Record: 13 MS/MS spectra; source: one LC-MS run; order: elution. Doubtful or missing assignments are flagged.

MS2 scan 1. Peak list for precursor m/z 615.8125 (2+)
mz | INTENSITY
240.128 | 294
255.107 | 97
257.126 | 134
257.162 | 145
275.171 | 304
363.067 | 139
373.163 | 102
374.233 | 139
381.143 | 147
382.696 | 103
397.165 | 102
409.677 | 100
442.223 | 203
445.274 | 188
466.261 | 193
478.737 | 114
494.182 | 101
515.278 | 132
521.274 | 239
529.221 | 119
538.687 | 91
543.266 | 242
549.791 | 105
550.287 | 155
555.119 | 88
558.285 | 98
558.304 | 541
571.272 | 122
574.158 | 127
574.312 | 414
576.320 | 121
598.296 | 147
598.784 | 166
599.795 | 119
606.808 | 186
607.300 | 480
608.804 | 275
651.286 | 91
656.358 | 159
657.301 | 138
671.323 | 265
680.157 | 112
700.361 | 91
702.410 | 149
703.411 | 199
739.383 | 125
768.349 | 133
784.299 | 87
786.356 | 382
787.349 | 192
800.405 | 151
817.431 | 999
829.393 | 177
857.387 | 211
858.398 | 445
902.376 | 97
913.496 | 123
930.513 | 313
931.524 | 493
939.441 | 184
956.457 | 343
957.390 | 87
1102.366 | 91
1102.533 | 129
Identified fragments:
y2: 275.17
y3: 374.23
y4: 445.27
y5: 574.31
y6: 702.41
y7: 817.43
y8: 930.51
y10^2: 558.30
b5: 529.22
b7: 786.36
b8: 857.39
b9: 956.46
b9^2: 478.74
y7-NH3: 800.41
y8-NH3: 913.50
y9-NH3^2: 521.27
y10-NH3^2: 549.79
b4-NH3: 397.17
b7-H2O: 768.35
b9-NH3: 939.44
a8: 829.39
precursor-H2O^2: 606.81
precursor-NH3^2: 607.30
Peptide call: N[+0.9840]GQIDKEAVQK, 99%

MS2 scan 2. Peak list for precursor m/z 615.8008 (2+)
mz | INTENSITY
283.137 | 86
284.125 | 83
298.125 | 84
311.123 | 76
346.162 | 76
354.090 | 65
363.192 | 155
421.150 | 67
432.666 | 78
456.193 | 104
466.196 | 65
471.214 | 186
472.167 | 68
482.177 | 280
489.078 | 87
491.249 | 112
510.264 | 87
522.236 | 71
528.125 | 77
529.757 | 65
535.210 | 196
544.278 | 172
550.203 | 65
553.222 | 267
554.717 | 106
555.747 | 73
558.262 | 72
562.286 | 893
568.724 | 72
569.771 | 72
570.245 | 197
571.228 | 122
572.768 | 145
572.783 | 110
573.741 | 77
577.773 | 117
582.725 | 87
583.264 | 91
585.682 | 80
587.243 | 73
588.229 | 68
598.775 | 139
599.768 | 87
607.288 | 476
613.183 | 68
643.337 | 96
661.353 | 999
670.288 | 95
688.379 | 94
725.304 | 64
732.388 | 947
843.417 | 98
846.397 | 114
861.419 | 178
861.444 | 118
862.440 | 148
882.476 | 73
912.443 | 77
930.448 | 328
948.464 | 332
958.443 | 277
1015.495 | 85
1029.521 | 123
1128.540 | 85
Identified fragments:
y3: 363.19
y4: 491.25
y5: 562.29
y6: 661.35
y7: 732.39
y8: 861.42
y9: 930.45
y10: 1029.52
b6: 570.25
y3-NH3: 346.16
y5-H2O: 544.28
y6-H2O: 643.34
y8-H2O: 843.42
y9-H2O: 912.44
b3-H2O: 283.14
b5-NH3: 482.18
b6-NH3: 553.22
precursor-NH3^2: 607.29
Peptide call: SNVS[-18.0106]EAVAQSTR, 65%; S[-18.0106]NVSEAVAQSTR, 10%; SNVSE[-18.0106]AVAQSTR, 10%
The peaks do not settle the modification site.

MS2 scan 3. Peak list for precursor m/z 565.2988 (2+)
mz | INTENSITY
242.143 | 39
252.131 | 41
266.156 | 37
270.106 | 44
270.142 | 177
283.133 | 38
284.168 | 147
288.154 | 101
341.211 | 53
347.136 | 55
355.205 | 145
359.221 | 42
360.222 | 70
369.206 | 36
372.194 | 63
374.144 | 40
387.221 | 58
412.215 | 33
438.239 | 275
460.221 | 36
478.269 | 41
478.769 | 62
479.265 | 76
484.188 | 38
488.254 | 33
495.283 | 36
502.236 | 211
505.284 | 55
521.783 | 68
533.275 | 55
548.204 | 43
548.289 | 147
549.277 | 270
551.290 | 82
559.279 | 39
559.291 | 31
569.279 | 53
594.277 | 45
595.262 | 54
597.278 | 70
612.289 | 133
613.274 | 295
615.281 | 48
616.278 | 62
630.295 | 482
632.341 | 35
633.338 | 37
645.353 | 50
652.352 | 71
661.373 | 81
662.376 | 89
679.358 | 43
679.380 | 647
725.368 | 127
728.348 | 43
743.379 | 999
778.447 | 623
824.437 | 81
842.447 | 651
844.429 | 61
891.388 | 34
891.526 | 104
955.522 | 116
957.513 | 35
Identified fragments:
y2: 284.17
y3: 355.21
y4: 502.24
y5: 630.30
y6: 743.38
y6^2: 372.19
y7: 842.45
y8: 955.52
y8^2: 478.27
y9^2: 521.78
b3: 288.15
b4: 387.22
y2-H2O: 266.16
y4-CH4SO: 438.24
y5-NH3: 613.27
y6-CH4SO: 679.38
y7-CH4SO: 778.45
y8-CH4SO: 891.53
b3-H2O: 270.14
b4-H2O: 369.21
internal VIQ: 341.21
internal QM[+15.9949]A: 347.14
internal IQM[+15.9949]A: 460.22
Peptide call: SSLVIQM[+15.9949]AHK, 99%

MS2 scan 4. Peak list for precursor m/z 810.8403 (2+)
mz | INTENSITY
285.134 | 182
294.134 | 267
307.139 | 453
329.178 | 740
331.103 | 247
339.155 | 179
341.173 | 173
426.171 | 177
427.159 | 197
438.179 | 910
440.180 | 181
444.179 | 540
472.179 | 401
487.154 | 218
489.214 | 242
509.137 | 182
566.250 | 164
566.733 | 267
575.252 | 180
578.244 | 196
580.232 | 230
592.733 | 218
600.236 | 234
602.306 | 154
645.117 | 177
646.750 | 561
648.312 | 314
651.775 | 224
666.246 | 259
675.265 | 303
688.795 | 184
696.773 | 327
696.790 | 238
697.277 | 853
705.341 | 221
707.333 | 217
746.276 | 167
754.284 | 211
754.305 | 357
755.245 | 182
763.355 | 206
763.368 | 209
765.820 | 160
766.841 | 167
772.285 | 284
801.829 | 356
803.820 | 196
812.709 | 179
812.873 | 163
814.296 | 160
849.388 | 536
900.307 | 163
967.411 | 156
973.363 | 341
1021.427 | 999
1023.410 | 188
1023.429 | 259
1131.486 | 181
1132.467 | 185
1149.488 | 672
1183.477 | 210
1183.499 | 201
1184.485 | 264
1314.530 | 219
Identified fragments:
y2: 307.14
y3: 438.18
y5: 648.31
y6: 705.34
y8: 849.39
y10: 1021.43
y11: 1149.49
y11^2: 575.25
y13^2: 696.79
y14^2: 754.31
b4: 472.18
b5: 600.24
b7: 772.29
b10: 973.36
b12: 1183.50
b13: 1314.53
y11-H2O: 1131.49
y11-NH3: 1132.47
y11-H2O^2: 566.25
y11-NH3^2: 566.73
y12-NH3^2: 646.75
b7-H2O: 754.28
b7-NH3: 755.25
precursor-H2O^2: 801.83
internal DT[-18.0106]C[+57.0215]Q: 487.15
Peptide call: IDT[-18.0106]C[+57.0215]QGDSGGPLMC[+57.0215]K, 65%; ID[-18.0106]TC[+57.0215]QGDSGGPLMC[+57.0215]K, 20%
The peaks do not settle the modification site.

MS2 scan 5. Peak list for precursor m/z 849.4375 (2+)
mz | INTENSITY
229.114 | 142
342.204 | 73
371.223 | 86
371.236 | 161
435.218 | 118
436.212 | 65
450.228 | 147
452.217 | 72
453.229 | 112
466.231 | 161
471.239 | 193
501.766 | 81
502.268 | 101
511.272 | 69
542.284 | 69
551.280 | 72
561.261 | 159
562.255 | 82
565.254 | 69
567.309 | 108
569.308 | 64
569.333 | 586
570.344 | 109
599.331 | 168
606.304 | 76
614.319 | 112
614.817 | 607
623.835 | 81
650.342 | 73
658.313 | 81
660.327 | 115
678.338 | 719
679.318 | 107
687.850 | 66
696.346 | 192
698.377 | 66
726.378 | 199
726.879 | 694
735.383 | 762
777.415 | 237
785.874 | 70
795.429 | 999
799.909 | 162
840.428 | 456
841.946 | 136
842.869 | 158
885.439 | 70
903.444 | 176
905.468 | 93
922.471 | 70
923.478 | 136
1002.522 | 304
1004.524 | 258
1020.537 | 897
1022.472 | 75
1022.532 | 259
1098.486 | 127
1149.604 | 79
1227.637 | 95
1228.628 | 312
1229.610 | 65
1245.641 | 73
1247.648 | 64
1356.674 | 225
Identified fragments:
y3: 371.24
y5: 569.33
y6: 698.38
y7: 795.43
y8: 923.48
y9: 1020.54
y11: 1245.64
y12: 1356.67
y13^2: 735.38
y14^2: 799.91
b2: 229.11
b3: 342.20
b4: 453.23
b6: 678.34
b8: 903.44
y7-H2O: 777.42
y8-H2O: 905.47
y9-H2O: 1002.52
y9-H2O^2: 501.77
y11-H2O: 1227.64
y11-NH3: 1228.63
y11-H2O^2: 614.32
y11-NH3^2: 614.82
y13-H2O^2: 726.38
y13-NH3^2: 726.88
b4-H2O: 435.22
b6-H2O: 660.33
b8-H2O: 885.44
a6: 650.34
precursor-H2O^2: 840.43
internal IE[-18.0106]PQ: 450.23
y9-H2O^2 13C: 502.27
Peptide call: VEIE[-18.0106]PQPQPEPTPVR, 80%

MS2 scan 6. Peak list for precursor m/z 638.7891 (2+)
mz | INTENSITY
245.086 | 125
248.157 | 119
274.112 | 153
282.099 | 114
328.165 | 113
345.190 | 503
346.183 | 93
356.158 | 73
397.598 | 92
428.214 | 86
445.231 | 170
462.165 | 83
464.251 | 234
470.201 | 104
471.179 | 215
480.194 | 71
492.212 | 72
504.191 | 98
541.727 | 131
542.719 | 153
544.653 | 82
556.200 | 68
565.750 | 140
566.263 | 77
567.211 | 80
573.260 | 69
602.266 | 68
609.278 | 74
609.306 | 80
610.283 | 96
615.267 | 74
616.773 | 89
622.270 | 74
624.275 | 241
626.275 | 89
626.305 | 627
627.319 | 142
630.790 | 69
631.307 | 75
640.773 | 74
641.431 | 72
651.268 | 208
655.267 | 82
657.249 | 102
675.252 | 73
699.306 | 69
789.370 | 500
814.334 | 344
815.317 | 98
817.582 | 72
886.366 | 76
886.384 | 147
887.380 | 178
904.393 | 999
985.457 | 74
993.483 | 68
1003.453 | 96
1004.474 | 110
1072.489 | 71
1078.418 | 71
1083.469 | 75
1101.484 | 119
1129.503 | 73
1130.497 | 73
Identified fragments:
y2: 248.16
y5: 626.31
y6: 789.37
y7: 904.39
y8: 1003.45
y9: 1072.49
y10^2: 610.28
b3: 274.11
b6: 651.27
b7: 814.33
b10: 1130.50
y4-H2O: 445.23
y5-NH3: 609.28
y7-H2O: 886.38
y7-NH3: 887.38
y8-H2O: 985.46
b5-H2O: 470.20
internal DYYN: 556.20
Peptide call: GFS[-18.0106]VDYYNTTK, 75%; GFSVD[-18.0106]YYNTTK, 10%
The peaks do not settle the modification site.

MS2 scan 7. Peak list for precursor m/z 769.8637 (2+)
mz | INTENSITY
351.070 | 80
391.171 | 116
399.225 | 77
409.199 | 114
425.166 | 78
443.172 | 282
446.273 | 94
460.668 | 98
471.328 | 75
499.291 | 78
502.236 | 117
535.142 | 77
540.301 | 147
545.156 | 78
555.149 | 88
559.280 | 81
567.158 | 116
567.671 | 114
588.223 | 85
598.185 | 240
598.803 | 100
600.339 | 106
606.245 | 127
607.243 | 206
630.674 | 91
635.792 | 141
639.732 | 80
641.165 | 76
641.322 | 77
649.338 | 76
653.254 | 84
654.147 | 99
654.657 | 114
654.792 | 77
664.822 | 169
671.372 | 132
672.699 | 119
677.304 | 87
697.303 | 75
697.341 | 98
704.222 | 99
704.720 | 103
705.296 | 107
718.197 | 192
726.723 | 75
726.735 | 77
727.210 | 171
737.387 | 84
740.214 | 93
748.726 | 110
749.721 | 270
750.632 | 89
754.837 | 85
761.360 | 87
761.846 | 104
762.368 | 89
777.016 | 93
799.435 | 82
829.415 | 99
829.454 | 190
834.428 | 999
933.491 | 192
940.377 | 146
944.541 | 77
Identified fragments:
y3: 391.17
y6: 737.39
y7: 834.43
y8: 933.49
b4: 443.17
b5: 606.25
b6: 705.30
y7-NH3^2: 409.20
b4-H2O: 425.17
b5-H2O: 588.22
a6: 677.30
precursor-NH3^2: 761.36
internal PKAFD: 559.28
Peptide call: PDETYVPKAFDEK, 65%

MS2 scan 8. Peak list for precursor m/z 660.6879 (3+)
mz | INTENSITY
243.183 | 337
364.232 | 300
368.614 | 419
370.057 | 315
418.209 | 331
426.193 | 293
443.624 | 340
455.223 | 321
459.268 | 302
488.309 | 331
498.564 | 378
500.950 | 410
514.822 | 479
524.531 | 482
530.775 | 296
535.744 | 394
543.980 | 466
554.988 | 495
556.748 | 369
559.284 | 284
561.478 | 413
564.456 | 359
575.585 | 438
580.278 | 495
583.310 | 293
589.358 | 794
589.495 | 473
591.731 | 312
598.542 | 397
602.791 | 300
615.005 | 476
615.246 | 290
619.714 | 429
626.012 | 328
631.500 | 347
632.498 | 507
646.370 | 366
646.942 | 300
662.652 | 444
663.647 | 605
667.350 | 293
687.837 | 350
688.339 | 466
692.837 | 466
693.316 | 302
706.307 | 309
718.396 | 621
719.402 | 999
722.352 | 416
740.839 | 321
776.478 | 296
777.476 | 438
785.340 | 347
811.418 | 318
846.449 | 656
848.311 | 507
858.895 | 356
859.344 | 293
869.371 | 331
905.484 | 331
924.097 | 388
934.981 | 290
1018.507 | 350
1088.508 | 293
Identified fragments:
y4: 488.31
y5: 589.36
y6: 718.40
y7: 846.45
y9: 1018.51
y10^2: 602.79
y11^2: 688.34
b3: 364.23
b6: 776.48
b8-NH3^2: 530.78
b9-NH3^2: 559.28
b11-NH3^2: 687.84
Peptide call: LIHLQK[+43.0058]WDGQETTLVR, 40%

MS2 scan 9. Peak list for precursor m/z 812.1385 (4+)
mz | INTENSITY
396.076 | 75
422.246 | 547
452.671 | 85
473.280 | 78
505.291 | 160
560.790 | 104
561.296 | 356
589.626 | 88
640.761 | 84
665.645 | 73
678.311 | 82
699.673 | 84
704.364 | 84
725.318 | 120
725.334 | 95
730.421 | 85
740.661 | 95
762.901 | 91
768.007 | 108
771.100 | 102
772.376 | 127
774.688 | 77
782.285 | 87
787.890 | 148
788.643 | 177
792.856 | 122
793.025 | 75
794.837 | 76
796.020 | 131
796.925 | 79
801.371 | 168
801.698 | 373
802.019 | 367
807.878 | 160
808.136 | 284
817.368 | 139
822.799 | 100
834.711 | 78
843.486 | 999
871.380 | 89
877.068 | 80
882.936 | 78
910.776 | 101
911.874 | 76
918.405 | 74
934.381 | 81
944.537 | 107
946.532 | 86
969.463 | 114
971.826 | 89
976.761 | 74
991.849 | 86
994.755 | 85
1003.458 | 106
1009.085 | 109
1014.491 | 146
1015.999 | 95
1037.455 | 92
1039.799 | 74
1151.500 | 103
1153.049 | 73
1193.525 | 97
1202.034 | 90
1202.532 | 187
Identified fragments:
y5: 505.29
y9: 843.49
y9^2: 422.25
y10: 944.54
y19^2: 1014.49
y28^3: 1039.80
b19^2: 1151.50
b19^3: 768.01
b20^2: 1202.03
b20^3: 801.70
b10-H3PO4^2: 560.79
b20-H3PO4^2: 1153.05
b20-NH3^2: 1193.53
precursor-NH3^4: 807.88
b20^2 13C: 1202.53
Peptide call: KLC[+57.0215]DRPLAPS[+79.9663]PPKLC[+57.0215]EDDETPGALSGLTK, 35%

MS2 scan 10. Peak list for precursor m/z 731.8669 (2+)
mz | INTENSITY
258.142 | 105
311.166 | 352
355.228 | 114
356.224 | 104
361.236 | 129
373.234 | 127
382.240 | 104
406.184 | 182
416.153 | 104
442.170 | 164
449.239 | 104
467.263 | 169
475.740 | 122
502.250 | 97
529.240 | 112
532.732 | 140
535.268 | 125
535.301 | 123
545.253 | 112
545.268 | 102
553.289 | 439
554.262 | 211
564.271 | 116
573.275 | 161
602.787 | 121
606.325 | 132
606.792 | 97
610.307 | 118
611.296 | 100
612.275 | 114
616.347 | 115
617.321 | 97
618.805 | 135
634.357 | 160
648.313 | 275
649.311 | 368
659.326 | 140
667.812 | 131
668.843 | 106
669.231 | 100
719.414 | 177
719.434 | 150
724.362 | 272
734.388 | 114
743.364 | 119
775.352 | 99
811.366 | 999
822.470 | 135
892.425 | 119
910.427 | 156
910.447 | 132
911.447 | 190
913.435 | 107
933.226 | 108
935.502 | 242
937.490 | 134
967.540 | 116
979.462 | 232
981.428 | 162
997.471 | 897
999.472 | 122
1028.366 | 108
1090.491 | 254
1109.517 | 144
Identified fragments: nothing assigned
Peptide call: none found

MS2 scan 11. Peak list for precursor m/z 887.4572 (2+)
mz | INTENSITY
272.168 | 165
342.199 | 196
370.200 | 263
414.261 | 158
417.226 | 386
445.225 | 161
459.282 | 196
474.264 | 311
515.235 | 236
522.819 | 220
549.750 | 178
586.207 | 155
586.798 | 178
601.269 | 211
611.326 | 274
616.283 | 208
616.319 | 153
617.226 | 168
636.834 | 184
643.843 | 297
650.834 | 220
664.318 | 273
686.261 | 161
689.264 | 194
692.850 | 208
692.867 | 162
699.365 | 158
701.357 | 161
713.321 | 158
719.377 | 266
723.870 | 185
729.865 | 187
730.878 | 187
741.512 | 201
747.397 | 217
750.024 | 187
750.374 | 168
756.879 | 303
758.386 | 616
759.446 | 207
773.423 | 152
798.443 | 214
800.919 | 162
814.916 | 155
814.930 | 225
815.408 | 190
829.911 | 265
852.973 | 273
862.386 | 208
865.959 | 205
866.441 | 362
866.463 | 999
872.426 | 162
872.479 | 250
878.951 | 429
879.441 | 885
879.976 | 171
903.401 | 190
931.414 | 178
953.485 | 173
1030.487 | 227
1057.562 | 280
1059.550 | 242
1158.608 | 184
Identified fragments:
y4: 474.26
y5: 611.33
y6: 758.39
y8: 1057.56
y9: 1158.61
y11^2: 729.87
b4: 445.23
b5: 616.32
b10^2: 650.83
b6-H2O: 699.37
precursor-NH3^2: 878.95
Peptide call: TTLEK[+43.0058]TWLFHEIGR, 80%; [+43.0058]-TTLEKTWLFHEIGR, 5%
The peaks do not settle the modification site.

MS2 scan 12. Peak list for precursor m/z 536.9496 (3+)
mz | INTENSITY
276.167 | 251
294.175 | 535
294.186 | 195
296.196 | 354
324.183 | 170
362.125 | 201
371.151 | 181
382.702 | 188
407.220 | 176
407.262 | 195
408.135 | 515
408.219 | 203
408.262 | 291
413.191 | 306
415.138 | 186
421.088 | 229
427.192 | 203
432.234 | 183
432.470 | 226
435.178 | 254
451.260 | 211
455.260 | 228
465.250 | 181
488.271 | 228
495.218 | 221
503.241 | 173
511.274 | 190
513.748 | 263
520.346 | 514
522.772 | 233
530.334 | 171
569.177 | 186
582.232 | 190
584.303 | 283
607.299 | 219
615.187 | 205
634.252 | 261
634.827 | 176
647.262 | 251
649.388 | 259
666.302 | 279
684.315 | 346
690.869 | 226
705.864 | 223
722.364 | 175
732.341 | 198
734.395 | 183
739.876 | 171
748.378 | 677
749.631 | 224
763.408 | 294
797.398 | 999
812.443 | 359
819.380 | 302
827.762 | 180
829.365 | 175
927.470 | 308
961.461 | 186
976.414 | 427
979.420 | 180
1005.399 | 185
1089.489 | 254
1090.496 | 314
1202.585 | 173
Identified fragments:
y2: 294.18
y3: 407.26
y4: 520.35
y5: 649.39
y6: 812.44
y7: 927.47
y11^2: 690.87
y12^2: 748.38
b7: 797.40
b9: 1089.49
b10: 1202.59
y2-H2O: 276.17
y9-NH3^2: 584.30
y12-NH3^2: 739.88
b4-H2O: 407.22
internal DYE: 408.14
b9 13C: 1090.50
Peptide call: LDLT[-18.0106]EKDYEILFK, 60%; LDLTE[-18.0106]KDYEILFK, 20%
The peaks do not settle the modification site.

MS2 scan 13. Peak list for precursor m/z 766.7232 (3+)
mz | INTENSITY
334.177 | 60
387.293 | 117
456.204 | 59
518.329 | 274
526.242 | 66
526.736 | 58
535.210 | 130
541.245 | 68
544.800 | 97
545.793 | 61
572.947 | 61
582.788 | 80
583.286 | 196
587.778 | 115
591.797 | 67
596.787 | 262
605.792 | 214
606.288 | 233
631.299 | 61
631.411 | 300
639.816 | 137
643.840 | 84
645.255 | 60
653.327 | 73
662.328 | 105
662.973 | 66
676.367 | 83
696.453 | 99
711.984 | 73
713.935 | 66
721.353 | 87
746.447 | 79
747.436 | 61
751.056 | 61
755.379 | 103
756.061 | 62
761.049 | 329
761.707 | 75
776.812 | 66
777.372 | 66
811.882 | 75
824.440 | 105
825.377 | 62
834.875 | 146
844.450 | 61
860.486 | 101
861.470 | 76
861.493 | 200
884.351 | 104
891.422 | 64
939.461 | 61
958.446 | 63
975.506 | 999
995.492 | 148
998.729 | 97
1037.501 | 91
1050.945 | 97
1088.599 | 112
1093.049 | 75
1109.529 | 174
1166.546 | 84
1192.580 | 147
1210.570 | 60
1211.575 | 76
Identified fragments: nothing assigned
Peptide call: no peptide assigned

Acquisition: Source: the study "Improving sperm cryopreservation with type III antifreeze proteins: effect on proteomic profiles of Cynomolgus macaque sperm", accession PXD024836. The study asks how antifreeze protein III (AFP III) protects cynomolgus macaque sperm during cryopreservation. Sperm proteomes of three groups were compared: fresh sperm, sperm frozen-thawed without AFP III, and sperm frozen-thawed with 0.1 µg/ml AFP III. The sample: organism: Macaca fascicularis; material: sperm. Digestion was done with trypsin. Measured on timsTOF Pro.